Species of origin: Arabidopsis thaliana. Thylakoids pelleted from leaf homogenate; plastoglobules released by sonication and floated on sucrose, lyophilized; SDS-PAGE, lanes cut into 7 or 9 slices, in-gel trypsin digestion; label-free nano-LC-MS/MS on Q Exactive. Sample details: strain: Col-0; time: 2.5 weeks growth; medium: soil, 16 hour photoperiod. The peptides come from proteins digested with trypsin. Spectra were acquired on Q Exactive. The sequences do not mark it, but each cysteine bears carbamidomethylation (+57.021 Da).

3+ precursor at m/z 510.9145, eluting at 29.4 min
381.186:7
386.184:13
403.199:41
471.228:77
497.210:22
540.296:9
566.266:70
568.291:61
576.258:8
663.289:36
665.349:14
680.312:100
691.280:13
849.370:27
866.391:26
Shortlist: {"VHYAPPWNYNGGR": 0.99}
PTMs: none; Chemical formula: C71H95N21O18; Precursor mass error: +3.4 ppm; Source protein: (thale cress) hypothetical protein (At3g60810, A0A384LPW6); Protein's organism: Arabidopsis thaliana; Residues the ladder does not order: V1-A4, N10-R13
Labelled peaks: 386.184 y4-NH3 | 403.199 y4 | 471.228 b4 | 540.296 a5 | 566.266 y5 | 568.291 b5 | 663.289 y6-NH3 | 665.349 b6 | 680.312 y6 | 849.370 y7-NH3 | 866.391 y7